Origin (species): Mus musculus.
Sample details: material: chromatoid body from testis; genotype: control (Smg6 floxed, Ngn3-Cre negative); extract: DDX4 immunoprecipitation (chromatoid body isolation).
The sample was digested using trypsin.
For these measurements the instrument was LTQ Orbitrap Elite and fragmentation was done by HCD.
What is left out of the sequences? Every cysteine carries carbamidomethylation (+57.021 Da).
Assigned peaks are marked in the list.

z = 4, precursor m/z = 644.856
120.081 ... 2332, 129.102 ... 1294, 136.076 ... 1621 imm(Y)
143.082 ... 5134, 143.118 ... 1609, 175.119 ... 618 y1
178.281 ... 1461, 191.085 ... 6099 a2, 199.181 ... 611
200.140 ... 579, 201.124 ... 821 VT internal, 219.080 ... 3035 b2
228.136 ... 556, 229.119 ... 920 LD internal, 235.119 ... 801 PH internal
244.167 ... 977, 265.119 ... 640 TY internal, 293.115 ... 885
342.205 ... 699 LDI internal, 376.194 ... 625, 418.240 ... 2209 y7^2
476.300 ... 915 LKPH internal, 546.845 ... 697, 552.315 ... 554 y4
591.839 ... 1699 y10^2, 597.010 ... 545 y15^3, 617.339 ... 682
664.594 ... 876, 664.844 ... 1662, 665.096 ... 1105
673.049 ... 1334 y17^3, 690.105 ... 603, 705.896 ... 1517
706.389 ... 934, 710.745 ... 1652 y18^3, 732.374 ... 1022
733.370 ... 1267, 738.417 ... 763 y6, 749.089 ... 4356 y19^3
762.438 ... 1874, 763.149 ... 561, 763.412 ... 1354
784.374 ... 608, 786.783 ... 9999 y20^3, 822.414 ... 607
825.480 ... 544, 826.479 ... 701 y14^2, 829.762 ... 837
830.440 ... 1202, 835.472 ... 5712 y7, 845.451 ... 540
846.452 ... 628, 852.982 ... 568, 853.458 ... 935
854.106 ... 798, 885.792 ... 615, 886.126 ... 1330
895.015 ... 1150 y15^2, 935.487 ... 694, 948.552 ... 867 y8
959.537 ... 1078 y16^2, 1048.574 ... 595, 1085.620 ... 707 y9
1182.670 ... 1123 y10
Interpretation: SMLDIVEHDLLKPHLPSVTYLR (0.90)
Modified residues: none | Chemical formula: C117H190N30O33S | Organism: Mus musculus | Neutral mass: 2575.395 Da